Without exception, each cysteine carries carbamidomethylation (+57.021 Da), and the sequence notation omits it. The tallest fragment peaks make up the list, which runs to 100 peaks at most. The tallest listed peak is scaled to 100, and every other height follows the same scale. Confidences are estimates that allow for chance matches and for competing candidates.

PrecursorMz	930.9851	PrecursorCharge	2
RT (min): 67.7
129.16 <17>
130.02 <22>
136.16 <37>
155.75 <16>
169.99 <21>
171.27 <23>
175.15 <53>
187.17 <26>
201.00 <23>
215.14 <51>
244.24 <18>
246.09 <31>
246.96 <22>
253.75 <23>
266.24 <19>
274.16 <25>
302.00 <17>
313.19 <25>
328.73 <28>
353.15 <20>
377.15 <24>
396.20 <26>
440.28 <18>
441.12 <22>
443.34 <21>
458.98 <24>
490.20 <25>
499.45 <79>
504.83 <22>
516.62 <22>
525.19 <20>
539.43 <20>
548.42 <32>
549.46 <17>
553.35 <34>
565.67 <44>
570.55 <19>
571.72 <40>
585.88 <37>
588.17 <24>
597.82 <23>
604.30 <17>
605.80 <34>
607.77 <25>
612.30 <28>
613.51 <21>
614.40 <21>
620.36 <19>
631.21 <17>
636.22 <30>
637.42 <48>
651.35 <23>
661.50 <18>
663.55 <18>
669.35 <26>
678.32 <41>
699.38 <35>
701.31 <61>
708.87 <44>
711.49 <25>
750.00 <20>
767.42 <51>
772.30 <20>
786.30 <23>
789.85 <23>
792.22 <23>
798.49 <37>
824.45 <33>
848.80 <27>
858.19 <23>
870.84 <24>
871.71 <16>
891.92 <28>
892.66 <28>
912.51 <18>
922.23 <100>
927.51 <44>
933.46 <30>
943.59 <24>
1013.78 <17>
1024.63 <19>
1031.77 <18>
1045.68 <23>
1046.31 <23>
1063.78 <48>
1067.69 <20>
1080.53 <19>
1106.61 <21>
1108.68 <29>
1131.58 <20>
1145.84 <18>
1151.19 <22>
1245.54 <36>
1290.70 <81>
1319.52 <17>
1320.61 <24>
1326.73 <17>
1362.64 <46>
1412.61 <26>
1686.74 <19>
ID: TLLDQPEHEWLPQVR
Match confidence: high, 99%
Modifications: none; Theoretical neutral mass: 1859.9530 Da; Precursor mass error: +1.4 ppm; Share of listed intensity explained: 25%; Bond coverage: 10 of 14; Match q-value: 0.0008; Species: Methylorubrum extorquens
What each peak is:
m/z 175.15: y1 +R
m/z 274.16: y2 +V
m/z 499.45: y4 +PQ
m/z 612.30: y5 +L
m/z 798.49: y6 +W
m/z 927.51: y7 +E
m/z 1290.70: y10 +PEH
m/z 767.42: y12^2 +DQ
m/z 215.14: b2 +TL
m/z 443.34: b4 +LD
m/z 1362.64: b11
m/z 1686.74: b14 +PQV
m/z 553.35: b5-18
m/z 651.35: b6-17
m/z 187.17: a2
m/z 922.23: p-18^2

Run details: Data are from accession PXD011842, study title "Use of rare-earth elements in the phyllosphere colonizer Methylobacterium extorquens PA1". Derived from Methylorubrum extorquens PA1. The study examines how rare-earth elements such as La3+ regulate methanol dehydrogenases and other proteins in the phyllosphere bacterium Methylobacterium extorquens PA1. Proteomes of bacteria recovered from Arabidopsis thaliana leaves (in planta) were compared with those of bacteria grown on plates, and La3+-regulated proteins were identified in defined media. Experimental condition: strain: PA1; material: bacterial cells. Proteolytic enzyme: trypsin. Fragmentation: HCD; instrument: Orbitrap Fusion. Fragment masses are of low resolution, good to about 0.5 m/z.